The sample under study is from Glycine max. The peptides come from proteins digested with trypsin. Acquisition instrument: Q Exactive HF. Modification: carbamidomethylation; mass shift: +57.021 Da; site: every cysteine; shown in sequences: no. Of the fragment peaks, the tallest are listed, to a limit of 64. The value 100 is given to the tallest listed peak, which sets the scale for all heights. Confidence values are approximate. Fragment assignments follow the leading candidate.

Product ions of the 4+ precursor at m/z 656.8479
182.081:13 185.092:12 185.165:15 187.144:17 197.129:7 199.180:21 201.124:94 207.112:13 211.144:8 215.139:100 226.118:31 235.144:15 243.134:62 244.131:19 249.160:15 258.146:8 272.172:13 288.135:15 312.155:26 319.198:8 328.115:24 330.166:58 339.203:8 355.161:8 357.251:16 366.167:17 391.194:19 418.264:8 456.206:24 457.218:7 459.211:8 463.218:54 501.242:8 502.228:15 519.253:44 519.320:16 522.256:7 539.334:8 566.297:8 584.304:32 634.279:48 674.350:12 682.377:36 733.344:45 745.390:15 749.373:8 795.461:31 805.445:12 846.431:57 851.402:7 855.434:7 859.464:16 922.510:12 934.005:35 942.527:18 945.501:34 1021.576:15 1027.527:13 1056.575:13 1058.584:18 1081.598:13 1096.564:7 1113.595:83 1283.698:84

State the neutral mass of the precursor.
2623.362 Da; that is (m/z − 1.00728) times 4.

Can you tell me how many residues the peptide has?
Its length is 22 residues.

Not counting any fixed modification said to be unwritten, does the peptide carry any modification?
No modification to report.

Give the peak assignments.
391.194 y3 +SER | 519.253 y4 +Q | 634.279 y5 +D | 733.344 y6 +V | 846.431 y7 +L | 945.501 y8 +V | 1058.584 y9 +I | 1283.698 y11 +PQ | 934.005 y16^2+ | 243.134 b2 +LE | 330.166 b3 +S | 745.390 b19^3+ | 501.242 y4-H2O | 502.228 y4-NH3 | 312.155 b3-H2O | 215.139 a2 | 201.124 internal SL | 226.118 internal PQ | 244.131 internal DK | 328.115 internal PDD | 339.203 internal PQI | 456.206 internal PDDK | 459.211 internal ESLE | 584.304 internal PDDKK

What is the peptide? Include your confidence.
LESLEWPDDKKPQIVLVDQSER
Reliability: almost certain, 99%